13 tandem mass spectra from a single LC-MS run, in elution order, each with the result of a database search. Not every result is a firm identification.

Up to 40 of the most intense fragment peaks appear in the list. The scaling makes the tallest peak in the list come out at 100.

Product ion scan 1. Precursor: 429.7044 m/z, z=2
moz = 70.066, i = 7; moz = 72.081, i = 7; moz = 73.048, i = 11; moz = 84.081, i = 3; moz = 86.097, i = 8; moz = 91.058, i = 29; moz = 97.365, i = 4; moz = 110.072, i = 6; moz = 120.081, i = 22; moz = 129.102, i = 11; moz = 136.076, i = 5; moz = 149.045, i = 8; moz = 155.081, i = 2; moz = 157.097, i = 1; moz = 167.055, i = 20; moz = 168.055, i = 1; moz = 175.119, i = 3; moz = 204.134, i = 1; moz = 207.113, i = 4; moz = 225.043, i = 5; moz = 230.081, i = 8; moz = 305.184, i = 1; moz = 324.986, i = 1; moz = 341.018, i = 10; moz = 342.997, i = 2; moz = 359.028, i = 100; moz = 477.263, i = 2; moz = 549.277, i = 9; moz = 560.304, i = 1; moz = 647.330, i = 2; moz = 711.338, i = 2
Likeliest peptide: FSM(+15.99)TATGK
Conf.: 0.90
Elemental formula: C36H59N9O13S; Cleavages seen: 4 of 7
Peak identities:
F immonium	120.081
y1-18	129.102
a2	207.113
K-17 immonium	84.081
y5	477.263
y7	711.338
y2	204.134
y3	305.184
y6-64	560.304

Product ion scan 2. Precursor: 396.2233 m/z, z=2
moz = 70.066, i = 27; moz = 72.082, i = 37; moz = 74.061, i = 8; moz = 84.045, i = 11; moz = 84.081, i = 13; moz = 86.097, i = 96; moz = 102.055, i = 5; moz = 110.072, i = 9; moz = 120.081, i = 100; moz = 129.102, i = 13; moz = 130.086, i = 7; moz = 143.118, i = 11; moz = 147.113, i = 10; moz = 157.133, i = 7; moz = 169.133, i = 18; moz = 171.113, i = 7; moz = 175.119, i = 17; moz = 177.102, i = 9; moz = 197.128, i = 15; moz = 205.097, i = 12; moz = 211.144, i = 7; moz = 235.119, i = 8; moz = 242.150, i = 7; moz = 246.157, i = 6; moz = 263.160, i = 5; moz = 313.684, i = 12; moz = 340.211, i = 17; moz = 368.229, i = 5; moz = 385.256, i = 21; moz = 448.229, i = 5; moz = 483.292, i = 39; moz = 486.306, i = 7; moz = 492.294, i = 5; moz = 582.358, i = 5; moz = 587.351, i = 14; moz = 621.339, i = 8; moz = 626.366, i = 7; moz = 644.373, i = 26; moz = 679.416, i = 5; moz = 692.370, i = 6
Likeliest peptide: FGTTPLR
Conf.: 0.99
Elemental formula: C36H58N10O10; Cleavages seen: 5 of 6
Peak identities:
F immonium	120.081
L/I immonium	86.097
P immonium	70.066
y6	644.373
y3	385.256
y1	175.119
y5	587.351
y6-18^2+	313.684
b2	205.097
a2	177.102
T immonium	74.061
y4	486.306
y6-18	626.366
int PL	211.144
y3-17	368.229

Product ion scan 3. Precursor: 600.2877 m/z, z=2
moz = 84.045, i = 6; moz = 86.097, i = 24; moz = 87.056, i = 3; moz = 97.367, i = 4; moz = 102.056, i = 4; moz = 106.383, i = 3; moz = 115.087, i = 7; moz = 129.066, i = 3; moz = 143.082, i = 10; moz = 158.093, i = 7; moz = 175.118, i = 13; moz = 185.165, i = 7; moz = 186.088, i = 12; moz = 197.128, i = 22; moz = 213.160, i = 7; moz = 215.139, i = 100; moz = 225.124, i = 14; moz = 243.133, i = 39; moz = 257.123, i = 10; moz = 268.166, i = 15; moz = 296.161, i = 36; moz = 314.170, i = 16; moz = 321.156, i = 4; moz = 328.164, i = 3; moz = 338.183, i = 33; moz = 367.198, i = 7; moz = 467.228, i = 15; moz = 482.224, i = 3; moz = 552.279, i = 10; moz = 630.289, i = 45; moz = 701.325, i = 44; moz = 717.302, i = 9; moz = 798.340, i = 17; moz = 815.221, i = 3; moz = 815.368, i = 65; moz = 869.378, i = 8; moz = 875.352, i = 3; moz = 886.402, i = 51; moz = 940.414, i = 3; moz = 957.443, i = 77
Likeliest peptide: ELAANAYEYR
Conf.: 0.99
Elemental formula: C53H78N14O18; Cleavages seen: 8 of 9
Peak identities:
a2	215.139
y8	957.443
y6	815.368
y7	886.402
y4	630.289
y5	701.325
b2	243.133
b3-18	296.161
y2	338.183
L/I immonium	86.097
y6-17	798.340
b3	314.170
y3	467.228
b2-18	225.124
y1	175.118
int AN	186.088
b6-18	552.279
int AAN	257.123
int AA	143.082
y7-17	869.378
int AA-28	115.087
y1-17	158.093
b4-18	367.198
E-18 immonium	84.045
y2-17	321.156
a1	102.056
b5-17	482.224
y8-17	940.414
N immonium	87.056
int AANA	328.164

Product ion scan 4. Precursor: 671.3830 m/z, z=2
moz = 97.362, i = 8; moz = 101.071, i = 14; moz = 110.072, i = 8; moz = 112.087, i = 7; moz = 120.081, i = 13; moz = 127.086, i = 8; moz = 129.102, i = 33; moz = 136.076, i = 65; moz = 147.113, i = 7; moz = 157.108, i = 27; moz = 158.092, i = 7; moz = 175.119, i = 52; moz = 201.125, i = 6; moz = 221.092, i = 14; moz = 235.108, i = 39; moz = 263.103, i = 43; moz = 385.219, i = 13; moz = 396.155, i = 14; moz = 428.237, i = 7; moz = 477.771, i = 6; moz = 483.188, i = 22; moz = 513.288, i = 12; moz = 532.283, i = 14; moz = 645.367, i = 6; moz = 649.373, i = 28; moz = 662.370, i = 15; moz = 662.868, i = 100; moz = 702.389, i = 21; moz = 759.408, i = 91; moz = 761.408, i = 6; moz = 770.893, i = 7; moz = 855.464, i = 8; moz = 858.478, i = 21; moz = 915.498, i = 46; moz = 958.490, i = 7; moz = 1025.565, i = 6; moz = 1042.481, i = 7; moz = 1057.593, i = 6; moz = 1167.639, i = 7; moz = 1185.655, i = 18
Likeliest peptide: RQTVADAIVAAAR
Conf.: 0.99
Elemental formula: C56H100N20O18; Cleavages seen: 6 of 12
Peak identities:
prec-17^2+	662.868
y1	175.119
y1-18	157.108
y12	1185.655
prec-18^2+	662.370
Q immonium	101.071
y8-17^2+	385.219
b10^2+	513.288
b8	855.464
R-17 immonium	112.087
y1-17	158.092
b8^2+	428.237
b12	1167.639
b9^2+	477.771
y11	1057.593
b10	1025.565
Likely also present: DFYGVGGSAQIAR [z=2] - b2 263.103, b4 483.188, y6 645.367, y7 702.389, y8 759.408, y9 858.478, y10 915.498

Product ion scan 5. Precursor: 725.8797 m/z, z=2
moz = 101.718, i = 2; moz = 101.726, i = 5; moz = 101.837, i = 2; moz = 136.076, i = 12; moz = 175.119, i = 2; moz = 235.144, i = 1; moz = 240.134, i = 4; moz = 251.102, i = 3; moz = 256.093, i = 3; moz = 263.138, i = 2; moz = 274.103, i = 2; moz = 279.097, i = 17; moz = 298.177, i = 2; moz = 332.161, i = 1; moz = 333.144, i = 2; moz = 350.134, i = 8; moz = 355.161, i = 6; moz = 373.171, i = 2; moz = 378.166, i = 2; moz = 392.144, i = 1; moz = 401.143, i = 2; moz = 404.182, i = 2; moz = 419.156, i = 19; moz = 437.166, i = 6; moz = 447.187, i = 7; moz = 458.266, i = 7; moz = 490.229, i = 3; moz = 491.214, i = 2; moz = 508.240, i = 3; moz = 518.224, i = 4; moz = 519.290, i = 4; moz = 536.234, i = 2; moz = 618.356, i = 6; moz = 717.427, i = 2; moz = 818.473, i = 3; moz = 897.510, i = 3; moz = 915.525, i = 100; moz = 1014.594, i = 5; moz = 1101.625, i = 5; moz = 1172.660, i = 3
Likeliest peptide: YDASVPTVVGTVSR
Conf.: 0.99
Elemental formula: C63H103N17O22; Cleavages seen: 9 of 13
Peak identities:
y9	915.525
b4-18	419.156
b2	279.097
Y immonium	136.076
b3	350.134
y9^2+	458.266
b4	437.166
y6	618.356
y10	1014.594
y11	1101.625
y5	519.290
b5-18	518.224
a5	508.240
int DAS-18	256.093
a2	251.102
y8	818.473
y12	1172.660
y9-18	897.510
y7	717.427
b5	536.234
int DASV	373.171
y1	175.119
int DAS	274.103
int VPT	298.177

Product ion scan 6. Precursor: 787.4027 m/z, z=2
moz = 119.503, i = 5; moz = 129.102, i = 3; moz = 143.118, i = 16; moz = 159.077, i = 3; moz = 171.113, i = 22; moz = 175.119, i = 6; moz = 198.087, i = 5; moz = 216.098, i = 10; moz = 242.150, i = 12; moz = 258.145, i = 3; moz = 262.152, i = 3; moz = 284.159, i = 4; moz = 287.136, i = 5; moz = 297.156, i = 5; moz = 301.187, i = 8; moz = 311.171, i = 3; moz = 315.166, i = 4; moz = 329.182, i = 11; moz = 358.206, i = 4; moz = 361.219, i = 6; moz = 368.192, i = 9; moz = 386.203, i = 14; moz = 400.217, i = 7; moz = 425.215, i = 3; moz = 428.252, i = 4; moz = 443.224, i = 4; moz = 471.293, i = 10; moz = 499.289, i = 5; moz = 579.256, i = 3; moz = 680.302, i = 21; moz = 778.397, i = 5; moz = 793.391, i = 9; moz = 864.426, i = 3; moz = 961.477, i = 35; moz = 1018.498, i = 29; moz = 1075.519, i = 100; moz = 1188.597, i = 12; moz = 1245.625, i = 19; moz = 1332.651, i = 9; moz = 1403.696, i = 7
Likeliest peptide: AVASGIGGPAITCDVSR
Conf.: 0.90
Peak identities:
y11	1075.519
y9	961.477
y10	1018.498
b2	171.113
y6	680.302
y13	1245.625
a2	143.118
b5	386.203
b3	242.150
y12	1188.597
b4	329.182
int ASG	216.098
a6	471.293
y14	1332.651
b5-18	368.192
y7	793.391
a4	301.187
y15	1403.696
y3	361.219
y1	175.119
prec-18^2+	778.397
int ASG-18	198.087
b6	499.289
a5	358.206
int VASG	315.166
y5	579.256
y2	262.152
int VAS	258.145
y8	864.426
b4-18	311.171
int AS	159.077

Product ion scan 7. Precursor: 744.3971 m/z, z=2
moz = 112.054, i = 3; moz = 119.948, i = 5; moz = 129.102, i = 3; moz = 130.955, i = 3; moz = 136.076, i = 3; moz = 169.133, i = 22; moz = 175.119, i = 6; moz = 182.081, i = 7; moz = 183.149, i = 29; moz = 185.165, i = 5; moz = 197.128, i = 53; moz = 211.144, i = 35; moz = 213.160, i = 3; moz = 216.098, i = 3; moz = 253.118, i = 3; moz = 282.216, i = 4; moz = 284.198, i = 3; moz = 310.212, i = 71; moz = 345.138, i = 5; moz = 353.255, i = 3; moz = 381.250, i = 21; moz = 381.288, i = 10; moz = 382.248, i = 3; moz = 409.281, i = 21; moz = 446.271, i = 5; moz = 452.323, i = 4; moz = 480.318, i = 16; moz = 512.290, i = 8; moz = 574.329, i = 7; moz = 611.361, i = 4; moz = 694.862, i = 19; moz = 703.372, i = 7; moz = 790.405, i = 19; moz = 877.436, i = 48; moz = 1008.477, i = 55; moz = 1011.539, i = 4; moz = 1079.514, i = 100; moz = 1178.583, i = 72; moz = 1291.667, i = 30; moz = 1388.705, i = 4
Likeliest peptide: VPIVAMSSEQGTLR
Conf.: 0.99
Elemental formula: C63H110N18O21S; Cleavages seen: 11 of 13
Peak identities:
y10	1079.514
y11	1178.583
b3	310.212
y9	1008.477
b2	197.128
y8	877.436
int PI	211.144
y12	1291.667
int PI-28	183.149
a2	169.133
b4	409.281
int PIVA	381.250
y7	790.405
y13^2+	694.862
b5	480.318
a4	381.288
int PIVAM	512.290
y5	574.329
y6	703.372
y1	175.119
int IV-28	185.165
y4	446.271
int SEQ	345.138
b6	611.361
a5	452.323
a3	282.216
int IVA	284.198
int IV	213.160

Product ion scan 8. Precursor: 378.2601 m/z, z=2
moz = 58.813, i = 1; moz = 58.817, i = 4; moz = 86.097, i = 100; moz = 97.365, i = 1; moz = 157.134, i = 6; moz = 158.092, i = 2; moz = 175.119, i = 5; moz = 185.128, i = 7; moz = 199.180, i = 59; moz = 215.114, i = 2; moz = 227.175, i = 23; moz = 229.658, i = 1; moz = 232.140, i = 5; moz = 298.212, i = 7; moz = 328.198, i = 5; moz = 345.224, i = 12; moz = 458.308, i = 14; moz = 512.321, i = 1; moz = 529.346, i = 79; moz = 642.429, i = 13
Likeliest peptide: LLAILGR
Conf.: 0.65
Alternatives: ILALLGR, probability 0.15; LLALLGR, probability 0.15
These differ only by I and L, which have the same mass.
Peak identities (best match):
L/I immonium	86.097
y5	529.346
a2	199.180
b2	227.175
y4	458.308
y6	642.429
y3	345.224
b3	298.212
int LA	185.128
int LA-28	157.134
y3-17	328.198
y2	232.140
y1	175.119
y2-17	215.114
y1-17	158.092
y4^2+	229.658
y5-17	512.321

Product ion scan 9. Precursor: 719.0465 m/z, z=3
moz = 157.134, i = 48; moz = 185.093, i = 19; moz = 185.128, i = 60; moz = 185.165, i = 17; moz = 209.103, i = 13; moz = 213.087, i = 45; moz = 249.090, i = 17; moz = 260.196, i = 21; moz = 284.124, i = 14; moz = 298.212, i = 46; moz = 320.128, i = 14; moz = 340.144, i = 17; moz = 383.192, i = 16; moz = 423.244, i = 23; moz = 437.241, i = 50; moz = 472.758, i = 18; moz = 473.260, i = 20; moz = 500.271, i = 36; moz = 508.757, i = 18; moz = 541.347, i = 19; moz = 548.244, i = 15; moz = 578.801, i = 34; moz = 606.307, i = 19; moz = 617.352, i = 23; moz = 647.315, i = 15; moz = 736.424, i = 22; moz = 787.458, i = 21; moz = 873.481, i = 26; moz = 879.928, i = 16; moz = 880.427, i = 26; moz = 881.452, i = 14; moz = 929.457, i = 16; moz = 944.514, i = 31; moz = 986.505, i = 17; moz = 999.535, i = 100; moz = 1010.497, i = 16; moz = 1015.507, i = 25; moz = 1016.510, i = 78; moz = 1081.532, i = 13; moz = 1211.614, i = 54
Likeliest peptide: ALLVHAMHAPDPDAVLDEIK
Conf.: 0.99
Elemental formula: C96H155N25O29S; Cleavages seen: 10 of 19
Peak identities:
y9	999.535
b2	185.128
y11	1211.614
b8^2+	437.241
a2	157.134
b3	298.212
int PD	213.087
y9^2+	500.271
b11^2+	578.801
b9	944.514
b8	873.481
y16^2+ 13C	880.427
y5	617.352
b7	736.424
y7	787.458
y2	260.196
b9^2+ 13C	473.260
y11^2+	606.307
int PD-28	185.093
b9^2+	472.758
int HAM	340.144
int PDAV	383.192
y17^2+	929.457
y16^2+	879.928
int APD	284.124
int HA	209.103

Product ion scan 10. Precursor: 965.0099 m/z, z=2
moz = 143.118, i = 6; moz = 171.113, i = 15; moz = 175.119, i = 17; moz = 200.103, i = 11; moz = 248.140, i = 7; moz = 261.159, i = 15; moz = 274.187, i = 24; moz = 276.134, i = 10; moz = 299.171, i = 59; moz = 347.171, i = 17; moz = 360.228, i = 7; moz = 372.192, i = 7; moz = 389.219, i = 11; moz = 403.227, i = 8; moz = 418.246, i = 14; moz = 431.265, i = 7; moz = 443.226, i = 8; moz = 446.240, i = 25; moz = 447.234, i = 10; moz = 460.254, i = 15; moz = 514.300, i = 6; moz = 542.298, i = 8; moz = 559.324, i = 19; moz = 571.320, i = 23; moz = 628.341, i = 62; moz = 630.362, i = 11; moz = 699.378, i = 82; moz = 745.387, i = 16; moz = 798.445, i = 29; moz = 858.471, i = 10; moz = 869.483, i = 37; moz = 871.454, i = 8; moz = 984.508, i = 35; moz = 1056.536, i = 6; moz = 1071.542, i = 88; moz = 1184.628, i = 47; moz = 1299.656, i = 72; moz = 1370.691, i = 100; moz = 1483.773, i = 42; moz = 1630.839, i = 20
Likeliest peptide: VAQFLADLSDAVAGPAEVR
Conf.: 0.99
Elemental formula: C85H137N23O28; Cleavages seen: 16 of 18
Peak identities:
y14	1370.691
y11	1071.542
y7	699.378
y13	1299.656
y6	628.341
b3	299.171
y12	1184.628
y15	1483.773
y9	869.483
y10	984.508
y8	798.445
b4	446.240
y2	274.187
y5	571.320
y16	1630.839
b5	559.324
int AQF	347.171
y1	175.119
b7	745.387
int AQFL	460.254
int FL	261.159
b2	171.113
a4	418.246
b6	630.362
int AQ	200.103
int QFL	389.219
b8	858.471
int QF	276.134
y3	403.227
b5-17	542.298
int QF-28	248.140
a2	143.118

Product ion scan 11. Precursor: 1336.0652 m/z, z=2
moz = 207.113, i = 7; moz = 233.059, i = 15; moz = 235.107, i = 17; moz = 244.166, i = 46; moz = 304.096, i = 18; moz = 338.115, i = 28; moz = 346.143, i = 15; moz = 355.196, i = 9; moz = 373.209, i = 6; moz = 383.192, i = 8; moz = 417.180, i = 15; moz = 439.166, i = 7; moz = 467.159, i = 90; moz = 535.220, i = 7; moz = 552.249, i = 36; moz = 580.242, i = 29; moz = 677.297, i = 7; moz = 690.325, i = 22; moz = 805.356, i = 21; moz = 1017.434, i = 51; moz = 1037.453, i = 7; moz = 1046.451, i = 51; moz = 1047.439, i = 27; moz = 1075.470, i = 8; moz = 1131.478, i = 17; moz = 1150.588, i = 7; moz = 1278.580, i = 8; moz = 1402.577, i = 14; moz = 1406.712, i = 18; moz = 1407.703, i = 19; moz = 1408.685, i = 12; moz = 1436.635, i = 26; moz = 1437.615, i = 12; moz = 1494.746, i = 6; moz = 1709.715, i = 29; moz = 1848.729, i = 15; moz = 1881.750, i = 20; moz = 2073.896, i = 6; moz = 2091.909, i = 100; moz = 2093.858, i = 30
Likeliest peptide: YACEIPLGDGSEGTFNPDDWMEPK
Conf.: 0.90
Peak identities:
y19	2091.909
b4	467.159
y19^2+	1046.451
y8	1017.434
y2	244.166
a5	552.249
y15	1709.715
b5	580.242
b3	338.115
y5	690.325
y6	805.356
y17	1881.750
int ACE	304.096
y9	1131.478
b2	235.107
int ACEI	417.180
int CE	233.059
int CEI	346.143
y3-18	355.196
int PLGD	383.192
a4	439.166
b6	677.297
a2	207.113
y19-18^2+	1037.453
y3	373.209
y19-18	2073.896

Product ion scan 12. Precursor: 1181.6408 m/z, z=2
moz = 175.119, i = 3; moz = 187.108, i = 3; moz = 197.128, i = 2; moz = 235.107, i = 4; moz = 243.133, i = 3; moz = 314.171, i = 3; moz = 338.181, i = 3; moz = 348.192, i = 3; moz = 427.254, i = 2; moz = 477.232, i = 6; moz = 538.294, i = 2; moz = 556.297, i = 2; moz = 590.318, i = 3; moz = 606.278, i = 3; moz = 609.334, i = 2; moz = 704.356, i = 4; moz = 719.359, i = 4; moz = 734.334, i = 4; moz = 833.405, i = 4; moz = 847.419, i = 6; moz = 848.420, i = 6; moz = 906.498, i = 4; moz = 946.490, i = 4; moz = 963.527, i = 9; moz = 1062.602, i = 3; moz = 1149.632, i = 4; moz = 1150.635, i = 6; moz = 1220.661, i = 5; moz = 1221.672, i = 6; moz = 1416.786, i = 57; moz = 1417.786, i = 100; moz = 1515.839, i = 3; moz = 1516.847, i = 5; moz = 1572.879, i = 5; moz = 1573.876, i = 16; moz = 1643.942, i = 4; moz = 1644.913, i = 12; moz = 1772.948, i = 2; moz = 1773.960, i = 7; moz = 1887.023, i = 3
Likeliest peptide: YAIELEAGVPVASVGPSIASIYR
Conf.: 0.99
Elemental formula: C108H172N26O33; Cleavages seen: 17 of 22
Peak identities:
y14	1416.786
y9	963.527
b8 13C	848.420
b4	477.232
y11 13C	1150.635
b8	847.419
y12 13C	1221.672
y16	1572.879
y12	1220.661
b9	946.490
y11	1149.632
y8	906.498
b6	719.359
b2	235.107
int SV	187.108
int IE	243.133
b5	590.318
y2	338.181
b3	348.192
int AIE	314.171
y15	1515.839
y1	175.119
y10	1062.602
y5	609.334
int AIEL	427.254
y18	1772.948
int VP	197.128
y4	538.294

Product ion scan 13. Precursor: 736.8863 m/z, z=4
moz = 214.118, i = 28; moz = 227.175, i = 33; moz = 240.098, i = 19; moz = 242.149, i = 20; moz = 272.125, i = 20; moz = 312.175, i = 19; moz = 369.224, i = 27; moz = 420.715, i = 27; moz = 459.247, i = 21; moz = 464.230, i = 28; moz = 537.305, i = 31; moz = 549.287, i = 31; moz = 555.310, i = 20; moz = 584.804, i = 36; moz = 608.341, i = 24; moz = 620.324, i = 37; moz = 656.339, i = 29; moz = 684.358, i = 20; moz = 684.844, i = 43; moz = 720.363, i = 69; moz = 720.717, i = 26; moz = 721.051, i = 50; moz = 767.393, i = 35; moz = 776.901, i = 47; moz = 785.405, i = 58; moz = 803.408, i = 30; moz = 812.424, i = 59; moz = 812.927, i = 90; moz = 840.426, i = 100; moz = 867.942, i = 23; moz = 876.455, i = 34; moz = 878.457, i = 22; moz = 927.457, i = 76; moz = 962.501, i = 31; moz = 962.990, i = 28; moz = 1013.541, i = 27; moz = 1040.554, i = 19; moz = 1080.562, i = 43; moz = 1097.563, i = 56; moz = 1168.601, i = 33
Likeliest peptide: LIEQAETPPTLQALAEAAGLSPFHFHR
Conf.: 0.99
Elemental formula: C134H206N36O39; Cleavages seen: 18 of 26
Peak identities:
y6	840.426
y15^2+ 13C	812.927
y7	927.457
y13^2+	720.363
y15^2+	812.424
b7	785.405
y9	1097.563
y20^3+ 13C	721.051
y14^2+	776.901
b10	1080.562
y12^2+	684.844
y11^2+	620.324
y10^2+	584.804
b7-18	767.393
y16^2+	876.455
b2	227.175
y10	1168.601
b5-18	537.305
y9^2+	549.287
y7^2+	464.230
y6^2+	420.715
y20^3+	720.717
int PPTLQA	608.341
y16-17^2+	867.942
y3	459.247
int LQ	242.149
b6	684.358
b5	555.310
int AEA	272.125
y8	1040.554
y2	312.175

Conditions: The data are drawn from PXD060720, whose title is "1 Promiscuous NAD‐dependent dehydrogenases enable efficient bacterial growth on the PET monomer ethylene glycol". The specimen is from Paracoccus denitrificans SD1. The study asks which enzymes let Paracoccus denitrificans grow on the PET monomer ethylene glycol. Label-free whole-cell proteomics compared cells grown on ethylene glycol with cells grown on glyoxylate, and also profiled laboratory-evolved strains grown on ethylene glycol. Experimental condition: material: cells. Protease used: trypsin. Note that the data were acquired on Orbitrap Exploris 480 with HCD fragmentation.